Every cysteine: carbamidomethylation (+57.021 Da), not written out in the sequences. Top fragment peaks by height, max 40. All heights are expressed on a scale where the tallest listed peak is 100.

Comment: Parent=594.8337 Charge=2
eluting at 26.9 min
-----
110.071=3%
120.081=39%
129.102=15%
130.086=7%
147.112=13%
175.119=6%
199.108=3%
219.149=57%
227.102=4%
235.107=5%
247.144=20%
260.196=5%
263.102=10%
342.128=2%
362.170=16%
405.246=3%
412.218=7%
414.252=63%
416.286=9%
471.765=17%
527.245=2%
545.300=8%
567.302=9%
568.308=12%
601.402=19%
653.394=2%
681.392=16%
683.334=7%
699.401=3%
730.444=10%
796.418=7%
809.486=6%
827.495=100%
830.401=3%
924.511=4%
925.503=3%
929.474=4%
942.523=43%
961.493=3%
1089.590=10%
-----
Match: VFDPEGKGVLK [99%]
Chemical formula: C55H89N13O16
Share of listed intensity explained: 90%
From protein: Myosin regulatory light chain 2, ventricular/cardiac muscle isoform (MYL2, P10916)
Protein positions: 105-115
Taxon: Homo sapiens
Precursor neutral mass: 1187.653 Da
Order not shown by the fragments: G6-K7
Peak identities: 147.112 (y1) | 260.196 (y2) | 416.286 (y4) | 601.402 (y6) | 730.444 (y7) | 827.495 (y8) | 414.252 (y8++) | 942.523 (y9) | 471.765 (y9++) | 1089.590 (y10) | 545.300 (y10++) | 247.144 (b2) | 362.170 (b3) | 830.401 (b8) | 929.474 (b9) | 129.102 (y1-H2O) | 130.086 (y1-NH3) | 809.486 (y8-H2O) | 405.246 (y8-H2O++) | 924.511 (y9-H2O) | 925.503 (y9-NH3) | 219.149 (a2) | 199.108 (internal PE-CO) | 227.102 (internal PE) | 235.107 (internal FD-CO) | 263.102 (internal FD) | 342.128 (internal DPE) | 412.218 (internal PEGK) | 568.308 (internal PEGKGV) | 120.081 (imm. F)

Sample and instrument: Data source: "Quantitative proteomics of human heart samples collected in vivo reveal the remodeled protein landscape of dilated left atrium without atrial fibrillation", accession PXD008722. The biological material was derived from Homo sapiens. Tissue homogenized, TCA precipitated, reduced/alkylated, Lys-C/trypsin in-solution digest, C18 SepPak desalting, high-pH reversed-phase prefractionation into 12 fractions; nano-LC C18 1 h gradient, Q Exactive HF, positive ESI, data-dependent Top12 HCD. Experimental condition: material: right atrium biopsy; clinical group: mitral valve regurgitation; fraction: 2. Proteins were proteolysed with trypsin. How were the ions fragmented? By HCD.